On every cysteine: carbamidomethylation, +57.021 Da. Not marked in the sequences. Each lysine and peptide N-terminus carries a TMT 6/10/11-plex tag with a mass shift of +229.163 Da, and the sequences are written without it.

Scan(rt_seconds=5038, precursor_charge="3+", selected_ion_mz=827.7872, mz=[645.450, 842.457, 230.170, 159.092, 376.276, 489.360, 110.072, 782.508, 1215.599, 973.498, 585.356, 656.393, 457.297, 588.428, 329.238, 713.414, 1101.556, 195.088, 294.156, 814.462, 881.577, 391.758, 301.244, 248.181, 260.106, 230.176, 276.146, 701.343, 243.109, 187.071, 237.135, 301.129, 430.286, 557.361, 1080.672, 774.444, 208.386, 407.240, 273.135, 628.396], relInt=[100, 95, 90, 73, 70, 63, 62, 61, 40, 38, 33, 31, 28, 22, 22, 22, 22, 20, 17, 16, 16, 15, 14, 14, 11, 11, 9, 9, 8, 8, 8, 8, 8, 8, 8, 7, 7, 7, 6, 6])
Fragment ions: {"y1": 376.276, "y2": 489.360, "y3": 588.428, "y4": 645.450, "y5": 782.508, "y5^2+": 391.758, "y6": 881.577, "y8": 1080.672, "b1": 329.238, "b2": 457.297, "b3": 585.356, "b4": 656.393, "b5": 713.414, "b6": 842.457, "b7": 973.498, "b8": 1101.556, "b9": 1215.599, "a1": 301.244, "a3": 557.361, "a4": 628.396, "a6": 814.462, "int(GE)": 187.071, "int(HG)": 195.088, "int(VH)": 237.135, "int(QN)": 243.109, "int(MQ)": 260.106, "int(NW-CO)": 273.135, "int(VHG)": 294.156, "int(NW)": 301.129, "int(HGVL)": 407.240, "imm. H": 110.072, "imm. W": 159.092, "tag ion": 230.170}
Top hit: VQQAGEMQNWAQVHGVLK (0.99)
Modifications: only the fixed ones; Chemical formula: C104[13C]8H179N29[15N]2O30S; Mass error: +1.4 ppm; Cleavages seen: 16 of 17; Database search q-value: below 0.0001; Order not shown by the fragments: A11-Q12

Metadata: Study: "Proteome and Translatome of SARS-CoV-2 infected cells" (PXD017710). The sample originates from Homo sapiens. Sample conditions: run type: fraction series; material: cells; fraction: 6. Digestion enzyme: trypsin. Data were collected with HCD fragmentation on Q Exactive HF.